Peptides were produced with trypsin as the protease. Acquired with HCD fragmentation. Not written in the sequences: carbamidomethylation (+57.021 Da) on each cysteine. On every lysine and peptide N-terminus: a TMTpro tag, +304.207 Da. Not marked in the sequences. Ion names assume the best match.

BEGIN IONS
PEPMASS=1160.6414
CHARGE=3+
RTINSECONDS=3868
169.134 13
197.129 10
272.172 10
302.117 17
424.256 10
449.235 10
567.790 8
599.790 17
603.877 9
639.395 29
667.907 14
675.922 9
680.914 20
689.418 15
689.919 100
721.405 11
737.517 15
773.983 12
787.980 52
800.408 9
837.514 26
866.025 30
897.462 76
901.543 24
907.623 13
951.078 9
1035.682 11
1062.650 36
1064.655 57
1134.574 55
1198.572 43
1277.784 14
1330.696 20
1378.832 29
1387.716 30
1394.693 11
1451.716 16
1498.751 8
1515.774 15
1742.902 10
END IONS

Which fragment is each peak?
689.919 -> b9^2+, 897.462 -> y8, 1134.574 -> y11-CH4SO, 787.980 -> b11^2+, 1198.572 -> y11, 1387.716 -> y14-CH4SO, 866.025 -> b13^2+, 639.395 -> b8^2+, 1378.832 -> b9, 837.514 -> b12^2+, 901.543 -> b14^2+, 1330.696 -> y13-CH4SO, 680.914 -> b9-H2O^2+, 599.790 -> y11^2+, 302.117 -> internal PGM(ox), 1451.716 -> y14, 1515.774 -> y15-CH4SO, 737.517 -> b1, 1277.784 -> b8, 169.134 -> internal PV-CO, 907.623 -> b3, 1035.682 -> b4, 1394.693 -> y13, 449.235 -> y8^2+, 1742.902 -> y18-CH4SO, 197.129 -> internal PV, 424.256 -> internal PVVGA, 272.172 -> y2, 603.877 -> b7^2+, 951.078 -> b15^2+, 800.408 -> y7, 567.790 -> y11-CH4SO^2+

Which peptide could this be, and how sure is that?
  KAVQGGGATPVVGAVQGPVPGM(ox)PPMTQAPR, near certain, 98%

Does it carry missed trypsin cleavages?
1 altogether: after K1.

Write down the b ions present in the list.
b1, b3, b4, b7, b8, b9, b11, b12, b13, b14 and b15.

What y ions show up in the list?
y2, y7, y8, y11, y13 and y14.

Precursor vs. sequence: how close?
The computed m/z is 1160.6419; the error is therefore -0.4 ppm.